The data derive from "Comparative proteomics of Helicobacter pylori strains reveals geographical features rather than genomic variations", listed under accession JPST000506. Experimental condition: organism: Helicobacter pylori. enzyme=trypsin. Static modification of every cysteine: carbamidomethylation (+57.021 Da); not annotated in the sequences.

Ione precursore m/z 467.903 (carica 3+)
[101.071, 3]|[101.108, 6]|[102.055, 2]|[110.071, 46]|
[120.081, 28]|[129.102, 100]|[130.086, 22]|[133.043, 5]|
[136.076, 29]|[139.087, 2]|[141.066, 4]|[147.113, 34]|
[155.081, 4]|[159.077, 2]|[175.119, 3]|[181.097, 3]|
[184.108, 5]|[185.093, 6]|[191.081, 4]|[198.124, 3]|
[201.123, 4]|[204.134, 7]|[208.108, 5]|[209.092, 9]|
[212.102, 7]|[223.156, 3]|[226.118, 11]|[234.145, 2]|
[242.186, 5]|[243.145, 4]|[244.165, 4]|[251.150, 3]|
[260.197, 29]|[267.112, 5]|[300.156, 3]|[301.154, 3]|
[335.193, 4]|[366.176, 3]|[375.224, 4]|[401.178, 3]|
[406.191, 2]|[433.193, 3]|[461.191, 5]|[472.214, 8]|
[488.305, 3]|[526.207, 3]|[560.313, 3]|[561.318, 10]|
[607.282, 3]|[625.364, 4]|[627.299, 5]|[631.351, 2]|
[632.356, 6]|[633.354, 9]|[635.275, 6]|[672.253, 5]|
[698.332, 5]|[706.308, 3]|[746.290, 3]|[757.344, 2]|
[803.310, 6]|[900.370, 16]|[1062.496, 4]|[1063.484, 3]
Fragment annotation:
- y1, 147.11
- y2, 260.20
- y3, 375.22
- y4, 488.31
- y5, 625.36
- y9, 1062.50
- b2, 243.15
- y1-H2O, 129.10
- y1-NH3, 130.09
- y2-H2O, 242.19
- b2-NH3, 226.12
- a1, 101.11
- internal PGG, 212.10
- internal HID, 366.18
- internal CHID, 526.21
- internal PGGYCH, 672.25
- imm H, 110.07
- imm C(cam), 133.04
- imm Y, 136.08
Best hit: KNPGGYCHIDLK
ID confidence: firm, 99%
Measured neutral mass: 1400.687 Da
Residues the ladder does not order: K1-N2, G4-C7